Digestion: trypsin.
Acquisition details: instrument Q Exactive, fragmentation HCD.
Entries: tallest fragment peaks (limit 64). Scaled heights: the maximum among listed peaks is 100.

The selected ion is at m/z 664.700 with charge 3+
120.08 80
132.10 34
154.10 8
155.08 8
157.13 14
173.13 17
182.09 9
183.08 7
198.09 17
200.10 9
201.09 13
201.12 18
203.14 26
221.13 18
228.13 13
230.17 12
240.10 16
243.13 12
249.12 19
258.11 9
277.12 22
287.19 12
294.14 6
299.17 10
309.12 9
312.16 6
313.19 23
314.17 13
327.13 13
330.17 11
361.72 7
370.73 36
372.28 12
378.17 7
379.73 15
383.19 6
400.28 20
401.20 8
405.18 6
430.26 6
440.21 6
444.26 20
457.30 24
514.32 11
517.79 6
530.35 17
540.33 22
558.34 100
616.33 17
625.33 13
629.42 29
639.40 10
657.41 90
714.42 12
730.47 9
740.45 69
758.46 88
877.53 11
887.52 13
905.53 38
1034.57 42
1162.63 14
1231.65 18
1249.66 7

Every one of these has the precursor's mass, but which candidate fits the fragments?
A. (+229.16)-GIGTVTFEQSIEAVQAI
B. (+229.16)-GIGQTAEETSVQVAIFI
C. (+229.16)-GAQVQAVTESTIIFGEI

Answer: A
For the b and y ions, the match counts are 13 for A, 4 for B and 2 for C.

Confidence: 99%
Fragment assignments:
m/z 120.08: immonium F
m/z 132.10: y1
m/z 173.13: internal TV-CO
m/z 183.08: internal EA-H2O
m/z 200.10: internal QA
m/z 201.09: internal EA
m/z 201.12: internal TV
m/z 203.14: y2
m/z 221.13: internal TF-CO
m/z 228.13: internal VQ
m/z 230.17: intact tag
m/z 240.10: internal EQ-H2O
m/z 243.13: internal IE
m/z 249.12: internal TF
m/z 258.11: internal EQ
m/z 277.12: internal FE
m/z 287.19: b1
m/z 299.17: internal AVQ
m/z 312.16: internal SIE-H2O
m/z 313.19: y3-H2O
m/z 314.17: y3-NH3
m/z 330.17: internal SIE
m/z 372.28: a2
m/z 378.17: internal TFE
m/z 400.28: b2
m/z 401.20: internal SIEA
m/z 405.18: internal FEQ
m/z 430.26: y4
m/z 457.30: b3
m/z 530.35: a4
m/z 540.33: b4-H2O
m/z 558.34: b4
m/z 629.42: a5
m/z 639.40: b5-H2O
m/z 657.41: b5
m/z 730.47: a6
m/z 740.45: b6-H2O
m/z 758.46: b6
m/z 877.53: a7
m/z 887.52: b7-H2O
m/z 905.53: b7
m/z 1034.57: b8
m/z 1162.63: b9
m/z 1231.65: b10-H2O
m/z 1249.66: b10